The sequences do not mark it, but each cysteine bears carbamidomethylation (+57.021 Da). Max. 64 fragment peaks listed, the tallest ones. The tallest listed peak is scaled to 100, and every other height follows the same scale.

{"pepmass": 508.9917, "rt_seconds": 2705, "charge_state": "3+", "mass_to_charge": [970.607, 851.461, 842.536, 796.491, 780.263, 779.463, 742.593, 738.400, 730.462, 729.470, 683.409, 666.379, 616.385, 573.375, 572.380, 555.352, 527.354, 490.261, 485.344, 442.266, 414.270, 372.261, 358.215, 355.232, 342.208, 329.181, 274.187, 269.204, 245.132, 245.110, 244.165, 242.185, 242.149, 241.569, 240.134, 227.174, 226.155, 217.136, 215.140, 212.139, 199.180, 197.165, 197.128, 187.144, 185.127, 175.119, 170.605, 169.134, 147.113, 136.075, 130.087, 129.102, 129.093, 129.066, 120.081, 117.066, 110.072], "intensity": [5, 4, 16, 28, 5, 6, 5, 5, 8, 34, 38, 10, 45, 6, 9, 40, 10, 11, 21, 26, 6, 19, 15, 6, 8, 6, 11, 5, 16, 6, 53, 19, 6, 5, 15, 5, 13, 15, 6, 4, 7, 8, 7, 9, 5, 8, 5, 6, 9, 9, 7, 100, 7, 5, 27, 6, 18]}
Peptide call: KAEILQLLMLKPK - near certain, 99%
Formula: C71H129N17O17S
Intensity explained: 71%
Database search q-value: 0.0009
Protein: FeS assembly ATPase SufC (sufC, E6MIK1)
Residues: 153-165
Species: Pseudoramibacter alactolyticus
Observed mass: 1523.953 Da
Order not fixed by the main ion series: K1-E3
Fragment matches:
y1 +K	147.113
y2 +P	244.165
y3 +K	372.261
y4 +L	485.344
y5 +M	616.385
y6 +L	729.470
y8 +QL	970.607
b3 +KAE	329.181
b4 +I	442.266
b5 +L	555.352
b6 +Q	683.409
b6++	342.208
b7 +L	796.491
y1-H2O	129.102
y1-NH3	130.087
y2-H2O	226.155
y3-NH3	355.232
b6-NH3	666.379
b7-NH3	779.463
a4	414.270
a5	527.354
int(IL-CO)	199.180
int(LM-CO)	217.136
int(IL)	227.174
int(LQ)	242.149
int(LK)	242.185
int(LM)	245.132
int(LLM)	358.215

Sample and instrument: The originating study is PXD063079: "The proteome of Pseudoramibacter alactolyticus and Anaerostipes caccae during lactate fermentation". Organisms in this study: Anaerostipes caccae and Pseudoramibacter alactolyticus. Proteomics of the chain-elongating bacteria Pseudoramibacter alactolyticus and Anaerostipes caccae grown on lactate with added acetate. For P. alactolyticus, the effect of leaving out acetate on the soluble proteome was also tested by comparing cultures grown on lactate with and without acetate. Experimental condition: material: cells; time: mid-exponential phase. The proteins underwent trypsin digestion. Instrument: Q Exactive (fragmentation by HCD).